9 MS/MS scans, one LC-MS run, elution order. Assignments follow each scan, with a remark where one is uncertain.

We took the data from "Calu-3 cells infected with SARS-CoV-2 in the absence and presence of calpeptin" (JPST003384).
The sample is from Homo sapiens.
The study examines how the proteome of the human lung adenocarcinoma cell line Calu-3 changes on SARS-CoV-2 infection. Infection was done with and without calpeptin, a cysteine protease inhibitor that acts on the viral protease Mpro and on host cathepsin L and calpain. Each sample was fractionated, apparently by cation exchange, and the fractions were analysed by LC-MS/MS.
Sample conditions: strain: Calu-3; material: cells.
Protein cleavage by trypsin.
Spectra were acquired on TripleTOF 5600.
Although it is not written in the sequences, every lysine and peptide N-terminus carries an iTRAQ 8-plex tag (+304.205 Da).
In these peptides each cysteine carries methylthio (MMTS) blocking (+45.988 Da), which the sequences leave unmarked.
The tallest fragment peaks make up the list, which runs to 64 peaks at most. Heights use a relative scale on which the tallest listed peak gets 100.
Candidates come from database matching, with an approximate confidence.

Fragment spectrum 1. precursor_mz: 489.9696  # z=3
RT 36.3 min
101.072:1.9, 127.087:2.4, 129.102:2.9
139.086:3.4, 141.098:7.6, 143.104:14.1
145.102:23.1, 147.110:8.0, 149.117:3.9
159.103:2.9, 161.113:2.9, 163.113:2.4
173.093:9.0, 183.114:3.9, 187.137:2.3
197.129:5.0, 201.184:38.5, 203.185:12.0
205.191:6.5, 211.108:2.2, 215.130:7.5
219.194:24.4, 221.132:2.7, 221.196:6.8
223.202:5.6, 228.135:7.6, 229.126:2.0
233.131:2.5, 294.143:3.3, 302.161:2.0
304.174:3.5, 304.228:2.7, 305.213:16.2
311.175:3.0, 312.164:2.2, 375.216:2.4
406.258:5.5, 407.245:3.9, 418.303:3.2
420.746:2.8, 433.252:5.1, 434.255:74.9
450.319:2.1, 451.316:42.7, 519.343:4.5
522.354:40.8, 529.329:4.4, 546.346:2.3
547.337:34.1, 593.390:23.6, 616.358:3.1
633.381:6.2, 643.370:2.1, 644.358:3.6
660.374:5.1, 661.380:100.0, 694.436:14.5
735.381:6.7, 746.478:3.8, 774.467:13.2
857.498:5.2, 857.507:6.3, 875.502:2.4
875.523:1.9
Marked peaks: 173.093 is int. TA; 228.135 is int. LN; 305.213 is whole tag; 406.258 is a1; 434.255 is b1; 451.316 is y1; 519.343 is a2; 522.354 is y2; 529.329 is b2-H2O; 547.337 is b2; 593.390 is y3; 633.381 is a3; 643.370 is b3-H2O; 644.358 is b3-NH3; 661.380 is b3; 694.436 is y4; 774.467 is b4; 857.507 is b5-H2O
Candidate: ELNITAAK
Reliability: very high
Runners-up: none close
Chemical formula: C51[13C]14H114N16[15N]2O19
Calculated mass: 1466.8918 Da
Mass error: -3.3 ppm
Observed mass: 1466.887 Da
Residues whose order the peaks leave open: none

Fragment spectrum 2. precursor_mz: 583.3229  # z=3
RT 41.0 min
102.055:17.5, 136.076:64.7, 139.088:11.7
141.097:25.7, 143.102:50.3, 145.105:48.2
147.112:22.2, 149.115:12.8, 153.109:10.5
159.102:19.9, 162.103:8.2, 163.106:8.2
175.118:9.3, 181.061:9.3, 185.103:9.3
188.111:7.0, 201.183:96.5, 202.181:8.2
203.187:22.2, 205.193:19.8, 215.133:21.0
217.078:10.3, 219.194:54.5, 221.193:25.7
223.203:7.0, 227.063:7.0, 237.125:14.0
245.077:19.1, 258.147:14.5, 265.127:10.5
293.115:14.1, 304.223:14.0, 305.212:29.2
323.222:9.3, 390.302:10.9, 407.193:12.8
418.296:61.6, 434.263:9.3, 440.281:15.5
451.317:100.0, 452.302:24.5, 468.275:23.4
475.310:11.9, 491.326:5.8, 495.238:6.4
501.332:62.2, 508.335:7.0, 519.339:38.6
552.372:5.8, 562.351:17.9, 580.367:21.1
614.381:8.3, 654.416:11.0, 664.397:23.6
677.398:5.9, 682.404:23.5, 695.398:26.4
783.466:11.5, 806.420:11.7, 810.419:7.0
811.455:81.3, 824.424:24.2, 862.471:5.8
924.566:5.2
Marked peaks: 102.055 is E immonium; 136.076 is Y immonium; 245.077 is int. ED; 293.115 is int. YE; 305.212 is whole tag; 390.302 is a1; 418.296 is b1; 451.317 is y1; 501.332 is b2-H2O; 519.339 is b2; 562.351 is y2-H2O; 580.367 is y2; 654.416 is a3; 664.397 is b3-H2O; 682.404 is b3; 695.398 is y3; 806.420 is y4-H2O; 811.455 is b4; 824.424 is y4
Candidate: LTYEIEDEK
Reliability: very high
Runners-up: none close
Chemical formula: C64[13C]14H126N16[15N]2O26
Calculated mass: 1746.9501 Da
Mass error: -1.8 ppm
Observed mass: 1746.947 Da
Residues whose order the peaks leave open: none

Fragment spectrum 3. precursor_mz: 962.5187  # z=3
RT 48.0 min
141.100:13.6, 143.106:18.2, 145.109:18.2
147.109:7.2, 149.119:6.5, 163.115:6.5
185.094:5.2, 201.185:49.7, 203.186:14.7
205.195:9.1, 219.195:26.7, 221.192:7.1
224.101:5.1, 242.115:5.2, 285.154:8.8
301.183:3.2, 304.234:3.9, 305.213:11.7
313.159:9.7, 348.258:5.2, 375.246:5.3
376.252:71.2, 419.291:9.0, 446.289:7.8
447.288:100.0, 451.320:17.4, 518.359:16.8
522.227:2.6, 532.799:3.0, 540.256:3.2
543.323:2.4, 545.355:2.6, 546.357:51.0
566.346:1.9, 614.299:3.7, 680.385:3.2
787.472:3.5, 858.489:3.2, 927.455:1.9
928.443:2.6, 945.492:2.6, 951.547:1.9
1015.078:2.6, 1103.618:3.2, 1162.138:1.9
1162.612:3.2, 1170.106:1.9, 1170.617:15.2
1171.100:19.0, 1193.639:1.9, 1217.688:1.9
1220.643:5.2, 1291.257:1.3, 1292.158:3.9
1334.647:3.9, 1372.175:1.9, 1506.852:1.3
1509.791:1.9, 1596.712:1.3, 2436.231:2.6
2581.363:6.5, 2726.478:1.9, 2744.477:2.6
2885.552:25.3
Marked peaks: 185.094 is int. PS; 242.115 is int. PSG; 305.213 is whole tag; 348.258 is a1; 376.252 is b1; 419.291 is a2; 447.288 is b2; 451.320 is y1; 518.359 is a3; 532.799 is y6 2+; 546.357 is b3; 566.346 is y2; 680.385 is y3; 787.472 is b6; 858.489 is b7; 1103.618 is b10; 1170.617 is y19 2+; 1193.639 is y7; 2885.552 is p
Candidate: AAVPSGASTGIYEALELRDNDK
Reliability: very high
Runners-up: none close
Chemical formula: C111[13C]14H205N33[15N]2O42
Calculated mass: 2884.5392 Da
Mass error: -1.7 ppm
Observed mass: 2884.534 Da
Residues whose order the peaks leave open: P4-G6, S8-G10, I11-L15, L17-D19

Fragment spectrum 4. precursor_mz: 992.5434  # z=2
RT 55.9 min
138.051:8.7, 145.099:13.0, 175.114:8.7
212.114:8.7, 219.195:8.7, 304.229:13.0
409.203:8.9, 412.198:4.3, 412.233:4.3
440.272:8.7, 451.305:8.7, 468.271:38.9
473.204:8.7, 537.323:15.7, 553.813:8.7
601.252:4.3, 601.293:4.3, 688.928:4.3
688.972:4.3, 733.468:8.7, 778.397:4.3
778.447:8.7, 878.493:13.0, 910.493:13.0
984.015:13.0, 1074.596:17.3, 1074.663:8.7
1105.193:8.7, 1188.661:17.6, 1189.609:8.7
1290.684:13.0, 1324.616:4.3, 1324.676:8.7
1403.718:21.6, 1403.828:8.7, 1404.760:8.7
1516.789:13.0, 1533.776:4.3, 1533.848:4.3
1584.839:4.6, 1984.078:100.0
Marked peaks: 175.114 is y1; 440.272 is a1; 468.271 is b1; 778.447 is b4-H2O; 910.493 is b5; 984.015 is p-NH3 2+; 1074.596 is y10; 1403.718 is y13; 1516.789 is y14; 1984.078 is p
Candidate: YLNTNPVGGLLEYAR
Reliability: low
Runners-up: none close
Observed mass: 1983.072 Da

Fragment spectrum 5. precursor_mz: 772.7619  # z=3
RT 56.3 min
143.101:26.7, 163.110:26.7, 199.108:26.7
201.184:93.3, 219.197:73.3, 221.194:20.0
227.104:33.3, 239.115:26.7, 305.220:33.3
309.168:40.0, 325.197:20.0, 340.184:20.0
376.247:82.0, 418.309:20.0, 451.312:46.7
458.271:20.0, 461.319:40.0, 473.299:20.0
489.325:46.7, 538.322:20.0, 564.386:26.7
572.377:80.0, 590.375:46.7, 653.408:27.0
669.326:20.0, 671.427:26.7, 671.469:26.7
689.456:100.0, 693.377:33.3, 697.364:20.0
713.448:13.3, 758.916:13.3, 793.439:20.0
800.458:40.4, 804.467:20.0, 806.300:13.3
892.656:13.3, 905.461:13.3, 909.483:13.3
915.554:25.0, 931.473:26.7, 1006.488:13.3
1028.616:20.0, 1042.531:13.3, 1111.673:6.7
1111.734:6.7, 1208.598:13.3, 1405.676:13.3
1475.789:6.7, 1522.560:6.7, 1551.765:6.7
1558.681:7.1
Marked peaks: 340.184 is int. PEL; 376.247 is b1; 451.312 is y1; 489.325 is b2; 572.377 is b3-H2O; 590.375 is b3; 671.427 is b4-H2O; 689.456 is b4; 905.461 is y13-H2O 2+; 915.554 is b6; 931.473 is y5; 1028.616 is b7; 1111.673 is b8-H2O
Candidate: ALTVPELTQQMFDSK
Reliability: moderate
Runners-up: ALTVPELTQQM[Oxidation]FDAK, very low
Observed mass: 2315.264 Da

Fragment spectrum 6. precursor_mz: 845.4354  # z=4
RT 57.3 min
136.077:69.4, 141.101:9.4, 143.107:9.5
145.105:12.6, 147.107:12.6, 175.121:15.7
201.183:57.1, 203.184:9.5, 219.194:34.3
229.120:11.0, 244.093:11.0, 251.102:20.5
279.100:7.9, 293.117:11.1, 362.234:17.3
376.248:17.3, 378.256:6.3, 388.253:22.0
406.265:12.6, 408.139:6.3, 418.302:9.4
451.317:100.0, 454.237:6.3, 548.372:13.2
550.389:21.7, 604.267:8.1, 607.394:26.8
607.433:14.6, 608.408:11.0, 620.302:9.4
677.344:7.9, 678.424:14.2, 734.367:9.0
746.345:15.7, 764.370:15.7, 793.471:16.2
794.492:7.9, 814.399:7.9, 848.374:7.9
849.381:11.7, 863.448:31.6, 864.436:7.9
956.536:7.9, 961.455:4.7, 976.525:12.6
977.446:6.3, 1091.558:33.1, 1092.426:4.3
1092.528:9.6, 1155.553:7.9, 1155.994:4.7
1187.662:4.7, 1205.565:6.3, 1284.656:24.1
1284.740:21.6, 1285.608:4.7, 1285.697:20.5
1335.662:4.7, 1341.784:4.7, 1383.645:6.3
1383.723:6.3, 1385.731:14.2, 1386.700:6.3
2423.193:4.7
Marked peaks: 136.077 is Y immonium; 244.093 is int. DAG; 376.248 is b1; 408.139 is int. DYE; 451.317 is y1; 550.389 is y2; 677.344 is b4; 764.370 is b5; 793.471 is y5; 863.448 is b6; 956.536 is y6; 976.525 is b7; 1091.558 is b8; 1155.553 is b18 2+; 1383.645 is b10; 2423.193 is b19
Candidate: AEDGSVIDYELIDQDARDLYDAGVK
Reliability: very high
Runners-up: none close
Chemical formula: C133[13C]14H232N36[15N]2O52
Calculated mass: 3377.7088 Da
Mass error: +1.1 ppm
Observed mass: 3377.712 Da
Residues whose order the peaks leave open: E2-G4, Y9-E10, L11-D18, D21-G23

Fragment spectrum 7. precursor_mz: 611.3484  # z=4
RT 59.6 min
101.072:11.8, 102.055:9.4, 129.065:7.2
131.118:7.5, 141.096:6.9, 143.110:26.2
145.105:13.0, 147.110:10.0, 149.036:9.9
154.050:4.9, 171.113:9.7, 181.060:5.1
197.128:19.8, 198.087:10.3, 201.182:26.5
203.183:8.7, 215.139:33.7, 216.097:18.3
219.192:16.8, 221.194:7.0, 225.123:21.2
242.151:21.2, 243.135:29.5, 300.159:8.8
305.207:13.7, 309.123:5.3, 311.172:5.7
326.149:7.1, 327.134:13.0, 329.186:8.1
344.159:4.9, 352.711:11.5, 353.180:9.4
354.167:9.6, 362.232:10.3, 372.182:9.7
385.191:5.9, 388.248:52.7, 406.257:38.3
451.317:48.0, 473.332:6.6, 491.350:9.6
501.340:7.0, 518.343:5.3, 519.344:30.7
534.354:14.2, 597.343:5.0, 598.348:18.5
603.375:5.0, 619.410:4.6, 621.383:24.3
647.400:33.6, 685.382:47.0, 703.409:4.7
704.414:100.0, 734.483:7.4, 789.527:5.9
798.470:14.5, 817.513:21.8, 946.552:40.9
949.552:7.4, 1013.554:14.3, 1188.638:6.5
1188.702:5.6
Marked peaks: 102.055 is E immonium; 171.113 is int. GL; 198.087 is int. QS-H2O; 215.139 is int. LE-CO; 216.097 is int. QS; 225.123 is int. LE-H2O; 242.151 is int. LQ; 243.135 is int. LE; 406.257 is b1; 451.317 is y1; 491.350 is a2; 501.340 is b2-H2O; 519.344 is b2; 534.354 is y2-CH4SO; 598.348 is y2; 619.410 is a3; 621.383 is y3-CH4SO; 647.400 is b3; 685.382 is y3; 704.414 is b4; 798.470 is y4; 817.513 is b5; 946.552 is b6; 949.552 is y6-CH4SO; 1013.554 is y6
Candidate: TLQGLEIELQSQLSM[Oxidation]K
Reliability: moderate
Runners-up: TIQGLEIELQSQLSM[Oxidation]K, very low
Observed mass: 2441.364 Da

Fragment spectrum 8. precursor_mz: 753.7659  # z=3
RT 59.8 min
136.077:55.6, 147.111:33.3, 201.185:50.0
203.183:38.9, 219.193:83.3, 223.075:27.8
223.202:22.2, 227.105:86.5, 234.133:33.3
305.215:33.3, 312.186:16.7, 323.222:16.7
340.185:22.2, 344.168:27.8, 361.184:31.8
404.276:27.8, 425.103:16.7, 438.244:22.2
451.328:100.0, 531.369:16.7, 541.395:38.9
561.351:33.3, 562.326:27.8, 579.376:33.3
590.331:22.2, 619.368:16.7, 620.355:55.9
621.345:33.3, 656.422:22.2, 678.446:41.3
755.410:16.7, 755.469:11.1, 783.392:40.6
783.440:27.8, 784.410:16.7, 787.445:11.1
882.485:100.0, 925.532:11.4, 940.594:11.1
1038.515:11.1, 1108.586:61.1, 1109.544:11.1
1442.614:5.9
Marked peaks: 136.077 is Y immonium; 305.215 is whole tag; 340.185 is int. PEI; 361.184 is int. VNF; 404.276 is b1; 579.376 is y2; 590.331 is y12 3+; 620.355 is b3; 678.446 is y3; 882.485 is b5; 1108.586 is b7
Candidate: VSEYVPEIVNFVQK
Reliability: high
Runners-up: none close
Chemical formula: C91[13C]14H167N23[15N]2O29
Calculated mass: 2258.2772 Da
Mass error: -0.6 ppm
Observed mass: 2258.276 Da
Residues whose order the peaks leave open: Y4-V5, P6-E7, I8-F11, Q13-K14

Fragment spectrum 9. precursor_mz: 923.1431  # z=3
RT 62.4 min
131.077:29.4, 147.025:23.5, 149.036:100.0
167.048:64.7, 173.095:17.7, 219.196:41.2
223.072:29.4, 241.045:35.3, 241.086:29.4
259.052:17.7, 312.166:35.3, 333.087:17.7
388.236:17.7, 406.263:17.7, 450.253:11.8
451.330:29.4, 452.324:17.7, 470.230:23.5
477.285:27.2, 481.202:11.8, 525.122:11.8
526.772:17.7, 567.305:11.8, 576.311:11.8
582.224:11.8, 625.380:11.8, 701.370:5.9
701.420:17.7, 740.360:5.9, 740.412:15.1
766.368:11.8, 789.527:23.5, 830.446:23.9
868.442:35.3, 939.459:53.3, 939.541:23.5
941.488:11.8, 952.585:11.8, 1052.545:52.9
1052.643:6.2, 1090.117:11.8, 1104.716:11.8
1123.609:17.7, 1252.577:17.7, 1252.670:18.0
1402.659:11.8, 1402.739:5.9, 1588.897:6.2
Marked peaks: 406.263 is b1; 451.330 is y1; 701.420 is y3; 830.446 is y4; 868.442 is b5; 939.459 is b6; 941.488 is y5-H2O; 1052.545 is b7; 1123.609 is b8
Candidate: TAFDEAIAELDTLNEESYK
Reliability: high
Runners-up: none close
Chemical formula: C108[13C]14H191N27[15N]2O43
Calculated mass: 2766.4061 Da
Mass error: +0.5 ppm
Observed mass: 2766.407 Da
Residues whose order the peaks leave open: A2-E5, E9-E15, S17-Y18